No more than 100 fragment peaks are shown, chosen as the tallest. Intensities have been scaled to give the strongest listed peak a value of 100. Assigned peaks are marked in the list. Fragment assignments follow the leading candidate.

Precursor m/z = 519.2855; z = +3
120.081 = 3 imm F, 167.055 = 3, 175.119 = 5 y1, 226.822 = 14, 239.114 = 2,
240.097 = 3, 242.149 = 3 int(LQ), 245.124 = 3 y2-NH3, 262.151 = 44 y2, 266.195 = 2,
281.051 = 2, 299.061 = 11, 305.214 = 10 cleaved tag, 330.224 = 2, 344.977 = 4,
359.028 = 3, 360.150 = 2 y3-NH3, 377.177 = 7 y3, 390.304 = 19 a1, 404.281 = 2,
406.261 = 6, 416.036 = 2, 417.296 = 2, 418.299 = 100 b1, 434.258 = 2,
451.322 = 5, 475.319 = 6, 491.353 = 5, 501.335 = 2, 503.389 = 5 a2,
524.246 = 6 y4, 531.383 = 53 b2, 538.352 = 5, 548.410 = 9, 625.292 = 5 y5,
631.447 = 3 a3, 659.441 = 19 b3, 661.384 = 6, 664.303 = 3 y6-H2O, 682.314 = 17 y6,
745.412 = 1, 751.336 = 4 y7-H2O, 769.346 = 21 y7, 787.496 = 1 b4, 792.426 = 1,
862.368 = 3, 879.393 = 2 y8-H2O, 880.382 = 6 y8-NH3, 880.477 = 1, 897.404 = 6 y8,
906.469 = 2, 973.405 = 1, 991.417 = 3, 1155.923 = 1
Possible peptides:
1. [+304.2071]-LLQQSGTFDSR [near certain, 99%]
Elemental formula: C61[13C]7H111N17[15N]2O22; Monoisotopic mass: 1554.8327 Da; Cleavages seen: 10 of 10; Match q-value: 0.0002; Neutral mass: 1554.835 Da

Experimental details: The digesting enzyme was trypsin. Data were collected on Orbitrap Fusion Lumos.